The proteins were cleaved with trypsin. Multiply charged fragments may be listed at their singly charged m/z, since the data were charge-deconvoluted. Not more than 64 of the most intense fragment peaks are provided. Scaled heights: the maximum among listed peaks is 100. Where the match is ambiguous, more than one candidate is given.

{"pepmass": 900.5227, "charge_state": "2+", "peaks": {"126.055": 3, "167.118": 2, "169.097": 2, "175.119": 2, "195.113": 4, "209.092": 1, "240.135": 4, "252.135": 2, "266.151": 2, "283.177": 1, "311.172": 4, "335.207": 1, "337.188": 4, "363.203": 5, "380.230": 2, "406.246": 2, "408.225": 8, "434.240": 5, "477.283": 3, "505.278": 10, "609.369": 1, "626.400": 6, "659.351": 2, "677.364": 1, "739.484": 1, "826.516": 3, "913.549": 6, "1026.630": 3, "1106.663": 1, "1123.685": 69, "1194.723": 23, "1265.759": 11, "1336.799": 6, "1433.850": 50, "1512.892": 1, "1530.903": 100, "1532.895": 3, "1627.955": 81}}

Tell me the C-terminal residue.
Arginine [R].

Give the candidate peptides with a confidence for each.
ATPPPAAAPISSIPVAAIR
Confidence: 0.99
Other candidates: -

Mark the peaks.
{"1530.903": "y16", "1627.955": "y17", "1123.685": "y11", "1433.850": "y15", "1194.723": "y12", "1265.759": "y13", "505.278": "internal PPPAAA", "408.225": "internal PPAAA", "1336.799": "y14", "913.549": "y9", "626.400": "y6", "434.240": "internal PPPAA", "363.203": "internal PPPA", "337.188": "internal PPAA", "311.172": "internal PAAA", "240.135": "internal PAA", "195.113": "internal PP", "826.516": "y8", "1026.630": "y10", "266.151": "internal PPA", "167.118": "internal PP-CO", "252.135": "b3-H2O", "169.097": "internal PA", "175.119": "y1", "659.351": "b8-H2O", "1512.892": "y16-H2O", "739.484": "y7", "609.369": "y6-NH3", "677.364": "b8", "1106.663": "y11-NH3"}